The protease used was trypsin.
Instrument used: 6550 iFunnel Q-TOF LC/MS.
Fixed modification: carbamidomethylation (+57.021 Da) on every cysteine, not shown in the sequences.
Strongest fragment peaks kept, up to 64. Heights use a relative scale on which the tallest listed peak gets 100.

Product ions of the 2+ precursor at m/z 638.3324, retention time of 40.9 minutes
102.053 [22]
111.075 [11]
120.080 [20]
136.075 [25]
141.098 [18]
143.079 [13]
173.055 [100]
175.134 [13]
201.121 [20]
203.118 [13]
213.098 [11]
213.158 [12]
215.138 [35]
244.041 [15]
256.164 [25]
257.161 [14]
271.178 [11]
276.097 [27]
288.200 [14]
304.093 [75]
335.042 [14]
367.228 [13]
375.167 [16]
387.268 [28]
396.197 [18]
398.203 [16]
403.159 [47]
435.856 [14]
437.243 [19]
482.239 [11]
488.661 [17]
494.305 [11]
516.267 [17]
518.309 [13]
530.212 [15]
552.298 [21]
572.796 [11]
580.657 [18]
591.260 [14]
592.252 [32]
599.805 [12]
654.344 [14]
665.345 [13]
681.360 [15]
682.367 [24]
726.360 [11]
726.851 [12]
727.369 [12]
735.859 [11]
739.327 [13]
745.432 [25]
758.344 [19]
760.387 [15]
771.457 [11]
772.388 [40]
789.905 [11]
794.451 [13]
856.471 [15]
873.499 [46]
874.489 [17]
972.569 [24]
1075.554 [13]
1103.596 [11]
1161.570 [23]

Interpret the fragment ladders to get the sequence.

Neutral precursor mass: 1274.650 Da, from m/z 638.3324 at charge 2+.

Here is the y series, read from the C-terminus and starting from water plus a proton (19.018):
y2 288.200: +269.182 = a gap that fits L/I + R (order open)
y3 387.268: +99.068 = V
y4 518.309: +131.041 = M
y6 745.432: +227.123 = a gap that fits A + R, or L/I + N, or Q + V (order open)
y7 873.499: +128.067 = Q
y8 972.569: +99.070 = V
y9 1103.596: +131.027 = M
Whole peptide (MH+) minus the last y ion: 172.06 = a gap that fits D + G (order open)

b ladder, read from the N-terminal end, beginning with a proton (1.007):
b 173.055: +172.048 = a gap that fits D + G (order open)
b 304.093: +131.038 = M
b 403.159: +99.066 = V
b 758.344: +355.185 = a gap of unknown composition

The steps fix [gap 172.048]MVQ[gap 227.123]MV[gap 269.182], where a mass stands for residues that they leave open.

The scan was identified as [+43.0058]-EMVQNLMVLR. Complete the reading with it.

- [+43.0058]-E: calculated 172.048, observed 172.048
- NL: calculated 227.127, observed 227.123
- LR: calculated 269.185, observed 269.182
Whole peptide: calculated 1274.648 Da, measured 1274.650.

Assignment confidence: strong
Peak labels:
288.200: y2
387.268: y3
518.309: y4
745.432: y6
873.499: y7
437.243: y7++
972.569: y8
1103.596: y9
552.298: y9++
173.055: b1
304.093: b2
403.159: b3
758.344: b6
271.178: y2-NH3
856.471: y7-NH3
276.097: a2
375.167: a3
102.053: E immonium